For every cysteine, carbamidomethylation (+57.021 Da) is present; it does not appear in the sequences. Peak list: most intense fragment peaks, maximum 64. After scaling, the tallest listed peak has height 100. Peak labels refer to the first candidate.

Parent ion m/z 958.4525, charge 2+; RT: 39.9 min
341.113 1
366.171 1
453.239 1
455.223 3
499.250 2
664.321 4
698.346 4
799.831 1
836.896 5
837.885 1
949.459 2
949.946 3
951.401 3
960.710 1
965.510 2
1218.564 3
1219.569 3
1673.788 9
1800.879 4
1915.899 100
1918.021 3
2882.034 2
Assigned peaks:
- 664.321: y_6+
- 951.401: y_9+
- 1218.564: y_12+
- 836.896: y_18++
- 1800.879: y_19+
- 499.250: b_5+
- 698.346: b_8+
- 965.510: b_11+
- 949.459: prec-H2O++
- 949.946: prec-NH3++
- 1915.899: prec+
- 455.223: internal PSAGAA
- 1219.569: y_12+ M+1
Proposed sequence: DKPSAGAAPAVGDDESVSSR, 0.90
Intensity explained: 87%
Protein: ATP-dependent RNA helicase ded1 (ded1, O13370)
Position in protein: 37-56
Protein's organism: Schizosaccharomyces pombe
Observed mass: 1914.890 Da

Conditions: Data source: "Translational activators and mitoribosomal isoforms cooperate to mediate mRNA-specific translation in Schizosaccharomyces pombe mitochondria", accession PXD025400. The sample derives from Schizosaccharomyces pombe 927. Sample details: material: mitochondria; extract: anti-cMyc immunoprecipitate. Peptides were produced with trypsin as the protease. Note that the instrument was timsTOF Pro.